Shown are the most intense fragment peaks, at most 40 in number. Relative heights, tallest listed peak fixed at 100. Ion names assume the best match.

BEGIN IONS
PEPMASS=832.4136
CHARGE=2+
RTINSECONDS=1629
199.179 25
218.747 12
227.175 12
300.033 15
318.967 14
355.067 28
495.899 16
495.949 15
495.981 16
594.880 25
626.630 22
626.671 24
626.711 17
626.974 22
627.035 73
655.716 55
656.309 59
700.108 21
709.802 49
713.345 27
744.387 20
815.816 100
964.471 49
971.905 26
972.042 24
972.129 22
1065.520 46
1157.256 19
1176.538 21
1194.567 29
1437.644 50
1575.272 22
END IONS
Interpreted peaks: 199.179 is a2, 227.175 is b2, 744.387 is y6, 964.471 is y8, 1065.520 is y9, 1194.567 is y10, 1437.644 is y12
Ranking: {"IINEETGYTSYFVK": "highly likely, 90%"}
Modifications: none
Calculated mass: 1662.8141 Da
Mass error: -0.9 ppm
Share of listed intensity explained: 24%
Bonds covered: 5 of 13
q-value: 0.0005
From protein: Ribonuclease (SS50377_17305, V6LQG9)
Position in protein: 31-44
Precursor neutral mass: 1662.813 Da

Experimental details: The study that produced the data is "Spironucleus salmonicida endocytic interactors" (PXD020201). In terms of species, the sample is from Spironucleus salmonicida. Proteins were cut into peptides with trypsin. Spectra were acquired on Orbitrap Fusion Lumos.